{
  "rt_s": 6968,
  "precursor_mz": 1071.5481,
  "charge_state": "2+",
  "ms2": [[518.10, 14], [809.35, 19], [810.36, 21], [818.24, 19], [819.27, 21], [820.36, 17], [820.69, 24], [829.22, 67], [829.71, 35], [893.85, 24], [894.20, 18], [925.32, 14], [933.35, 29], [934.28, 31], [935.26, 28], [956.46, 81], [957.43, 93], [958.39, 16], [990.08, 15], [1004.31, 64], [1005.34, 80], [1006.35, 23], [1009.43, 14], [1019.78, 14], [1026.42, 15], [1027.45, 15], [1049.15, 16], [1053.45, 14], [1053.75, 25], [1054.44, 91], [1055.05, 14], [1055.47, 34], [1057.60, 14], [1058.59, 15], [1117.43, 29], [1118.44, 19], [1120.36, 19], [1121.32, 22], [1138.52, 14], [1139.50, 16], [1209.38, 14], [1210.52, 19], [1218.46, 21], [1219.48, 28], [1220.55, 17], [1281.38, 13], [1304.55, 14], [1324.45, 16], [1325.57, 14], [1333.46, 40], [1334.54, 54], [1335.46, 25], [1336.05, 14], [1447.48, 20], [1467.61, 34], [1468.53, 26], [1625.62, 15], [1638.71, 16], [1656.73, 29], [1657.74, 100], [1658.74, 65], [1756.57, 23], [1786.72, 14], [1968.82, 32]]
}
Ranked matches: {"AWVEPLLDTLADNADMLVR": "almost certain"}
Calculated monoisotopic mass: 2141.0827 Da | Share of listed intensity explained: 24% | Cleavages seen: 9 of 18
Interpreted peaks: 518.10 is y(4), 809.35 is b(7), 818.24 is y(7), 829.22 is y(15)^2+, 893.85 is y(16)^2+, 933.35 is y(8), 1004.31 is y(9), 1117.43 is y(10), 1118.44 is y(10) iso1, 1138.52 is b(10), 1218.46 is y(11), 1324.45 is b(12), 1325.57 is b(12) iso1, 1333.46 is y(12), 1638.71 is y(15)-H2O, 1656.73 is y(15)

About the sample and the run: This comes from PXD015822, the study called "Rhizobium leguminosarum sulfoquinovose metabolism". The sample analysed here came from Rhizobium cf. leguminosarum. Experimental condition: material: whole cell lysate; treatment: sulfoquinovose. Peptides were produced with trypsin as the protease. The peptide ions were fragmented by CID; the mass spectrometer was LTQ Orbitrap Elite. MS2 resolution: low (0.5 m/z tolerance).